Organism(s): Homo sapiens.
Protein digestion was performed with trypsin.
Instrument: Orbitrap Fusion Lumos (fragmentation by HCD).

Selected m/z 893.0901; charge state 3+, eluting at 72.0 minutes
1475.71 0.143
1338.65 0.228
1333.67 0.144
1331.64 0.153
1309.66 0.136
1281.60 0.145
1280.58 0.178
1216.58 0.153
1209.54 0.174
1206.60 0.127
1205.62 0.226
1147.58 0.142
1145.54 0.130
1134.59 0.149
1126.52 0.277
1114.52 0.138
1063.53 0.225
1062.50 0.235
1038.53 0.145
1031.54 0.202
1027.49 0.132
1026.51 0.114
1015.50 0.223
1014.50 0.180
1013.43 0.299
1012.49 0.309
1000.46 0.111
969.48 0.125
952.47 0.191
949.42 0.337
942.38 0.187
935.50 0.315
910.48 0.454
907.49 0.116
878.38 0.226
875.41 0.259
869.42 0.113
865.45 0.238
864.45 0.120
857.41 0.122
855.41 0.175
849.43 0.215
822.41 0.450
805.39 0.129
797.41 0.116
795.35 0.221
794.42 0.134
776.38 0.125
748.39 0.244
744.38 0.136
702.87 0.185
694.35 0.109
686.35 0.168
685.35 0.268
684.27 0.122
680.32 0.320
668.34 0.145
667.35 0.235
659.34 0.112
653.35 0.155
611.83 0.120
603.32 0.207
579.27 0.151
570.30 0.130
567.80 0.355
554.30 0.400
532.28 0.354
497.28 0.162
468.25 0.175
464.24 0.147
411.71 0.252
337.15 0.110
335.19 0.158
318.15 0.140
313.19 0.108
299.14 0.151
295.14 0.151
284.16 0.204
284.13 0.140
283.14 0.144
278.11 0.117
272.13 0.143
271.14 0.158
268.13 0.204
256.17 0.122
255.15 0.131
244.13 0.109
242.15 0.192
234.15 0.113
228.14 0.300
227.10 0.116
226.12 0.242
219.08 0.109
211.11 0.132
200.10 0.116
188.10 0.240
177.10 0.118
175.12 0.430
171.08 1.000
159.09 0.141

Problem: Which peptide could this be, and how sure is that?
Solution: KDQLEAHIQAAQAM[Oxidation]LAM[Oxidation]DTDETSK
Confidence: 99%

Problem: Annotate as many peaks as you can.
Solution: 234.15 [y2], 335.19 [y3], 464.24 [y4], 579.27 [y5], 680.32 [y6], 795.35 [y7], 942.38 [y8], 1013.43 [y9], 1126.52 [y10], 244.13 [b2], 685.35 [b6], 822.41 [b7], 411.71 [b7²⁺], 935.50 [b8], 468.25 [b8²⁺], 532.28 [b9²⁺], 1134.59 [b10], 567.80 [b10²⁺], 1205.62 [b11], 603.32 [b11²⁺], 1333.67 [b12], 667.35 [b12²⁺], 702.87 [b13²⁺], 776.38 [b14²⁺], 159.09 [y3-H2O²⁺], 878.38 [y8-CH4SO], 949.42 [y9-CH4SO], 1062.50 [y10-CH4SO], 1209.54 [y11-CH4SO], 1280.58 [y12-CH4SO], 226.12 [b2-H2O], 227.10 [b2-NH3], 805.39 [b7-NH3], 694.35 [b13-NH3²⁺], 794.42 [a7], 271.14 [internal-QAA], 313.19 [internal-IQA]

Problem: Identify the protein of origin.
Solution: Laminin subunit alpha-5 (LAMA5, O15230), residues 2604 to 2627.

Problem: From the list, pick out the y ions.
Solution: y2, y3, y4, y5, y6, y7, y8, y9 and y10.